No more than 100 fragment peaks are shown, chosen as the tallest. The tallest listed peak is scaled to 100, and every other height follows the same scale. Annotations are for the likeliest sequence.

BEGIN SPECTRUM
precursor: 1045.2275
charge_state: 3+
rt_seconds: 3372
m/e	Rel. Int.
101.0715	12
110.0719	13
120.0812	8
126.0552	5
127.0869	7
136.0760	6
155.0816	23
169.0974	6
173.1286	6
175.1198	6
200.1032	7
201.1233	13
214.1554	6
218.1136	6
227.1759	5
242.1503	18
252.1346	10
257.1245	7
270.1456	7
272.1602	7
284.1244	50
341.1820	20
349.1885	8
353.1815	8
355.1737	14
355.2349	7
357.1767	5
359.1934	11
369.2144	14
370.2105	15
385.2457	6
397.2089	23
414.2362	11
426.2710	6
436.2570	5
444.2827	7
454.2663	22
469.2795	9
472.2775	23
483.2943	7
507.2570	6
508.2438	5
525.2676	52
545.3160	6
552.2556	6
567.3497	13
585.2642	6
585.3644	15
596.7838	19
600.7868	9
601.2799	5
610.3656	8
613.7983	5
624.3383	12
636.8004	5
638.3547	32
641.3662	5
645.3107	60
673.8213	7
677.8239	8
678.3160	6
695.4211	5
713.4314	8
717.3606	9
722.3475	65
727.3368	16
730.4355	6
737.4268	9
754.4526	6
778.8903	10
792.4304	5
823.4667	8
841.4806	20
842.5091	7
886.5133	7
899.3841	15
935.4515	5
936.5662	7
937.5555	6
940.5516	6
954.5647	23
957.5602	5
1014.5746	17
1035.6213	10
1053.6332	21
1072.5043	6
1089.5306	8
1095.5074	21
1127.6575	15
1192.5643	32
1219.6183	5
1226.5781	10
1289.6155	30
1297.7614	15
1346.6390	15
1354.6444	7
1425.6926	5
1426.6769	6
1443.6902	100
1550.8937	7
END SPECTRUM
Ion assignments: imm(Q) (101.0715); imm(H) (110.0719); int(PG-CO) (127.0869); int(PG) (155.0816); int(PA) (169.0974); a2+ (173.1286); y2-H2O+ (200.1032); b2+ (201.1233); int(IQ-CO) (214.1554); y2+ (218.1136); int(LI) (227.1759); int(IQ) (242.1503); int(PGP) (252.1346); int(QQ) (257.1245); b3-H2O+ (270.1456); int(LSA) (272.1602); int(PAD) (284.1244); b4-H2O+ (341.1820); int(PGPP) (349.1885); y3+ (355.1737); int(LIQ) (355.2349); int(DIQ) (357.1767); b4+ (359.1934); int(IQQ) (370.2105); int(LSAL) (385.2457); int(PADI) (397.2089); int(ALIQ) (426.2710); a5+ (444.2827); b5-H2O+ (454.2663); int(QQIV) (469.2795); b5+ (472.2775); int(LIQQ) (483.2943); int(PADIQ) (525.2676); b6-H2O+ (567.3497); y5+ (585.2642); b6+ (585.3644); y12++ (596.7838); y13-NH3++ (636.8004); int(PADIQL) (638.3547); y13++ (645.3107); y14++ (673.8213); y15++ (722.3475); y7+ (727.3368); y16++ (778.8903); b8-H2O+ (823.4667); b8+ (841.4806); y9+ (899.3841); b9+ (954.5647); b10-H2O+ (1035.6213); b10+ (1053.6332); y11+ (1095.5074); y12+ (1192.5643); y13+ (1289.6155); y14+ (1346.6390); y15+ (1443.6902)
Ranking:
  SLSALIQQIVPADIQLPGPPPVGDAATEHQA	0.99
Molecular formula: C139H225N37O45 | Cleavages seen: 18 of 30 | Stretches of unproven order: S1-L2, S3-A4, P11-Q15, P21-V22, G23-D24, T27-E28, Q30-A31

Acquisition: The protein sample was treated with trypsin for digestion. Measurements were performed with Q Exactive as the instrument.